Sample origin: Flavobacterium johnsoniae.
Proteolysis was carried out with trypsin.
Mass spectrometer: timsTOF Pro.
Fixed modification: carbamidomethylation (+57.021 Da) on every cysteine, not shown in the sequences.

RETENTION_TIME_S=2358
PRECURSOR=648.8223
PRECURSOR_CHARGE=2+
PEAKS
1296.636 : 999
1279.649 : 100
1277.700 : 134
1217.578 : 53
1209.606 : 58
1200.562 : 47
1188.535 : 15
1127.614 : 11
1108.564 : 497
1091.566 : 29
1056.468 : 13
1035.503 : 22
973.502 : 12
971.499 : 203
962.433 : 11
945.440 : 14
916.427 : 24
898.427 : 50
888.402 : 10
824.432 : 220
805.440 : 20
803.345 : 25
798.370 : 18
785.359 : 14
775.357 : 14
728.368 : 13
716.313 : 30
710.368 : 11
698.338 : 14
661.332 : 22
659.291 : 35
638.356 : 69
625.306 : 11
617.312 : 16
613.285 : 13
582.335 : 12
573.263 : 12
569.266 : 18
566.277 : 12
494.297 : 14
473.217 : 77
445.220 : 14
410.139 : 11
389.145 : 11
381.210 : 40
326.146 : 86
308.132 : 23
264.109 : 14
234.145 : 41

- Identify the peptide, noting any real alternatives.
  - STHFWGSLFSK - 99%

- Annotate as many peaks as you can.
  1296.636: p | 1108.564: y_9 | 824.432: y_7 | 971.499: y_8 | 326.146: b_3 | 473.217: b_4 | 638.356: y_6 | 1209.606: y_10 | 898.427: b_8-H2O | 234.145: y_2 | 381.210: y_3 | 659.291: b_5 | 716.313: b_6 | 803.345: b_7 | 916.427: b_8 | 308.132: b_3-H2O | 445.220: a_4 | 775.357: a_7 | 494.297: y_4

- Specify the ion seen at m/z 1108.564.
  m/z 1108.564 = y_9; the last 9 residues (HFWGSLFSK), charge 1+.

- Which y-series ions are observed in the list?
  y2, y3, y4, y6, y7, y8, y9 and y10.

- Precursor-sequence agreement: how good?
  Error in ppm: +0.1 (calculated m/z 648.8222).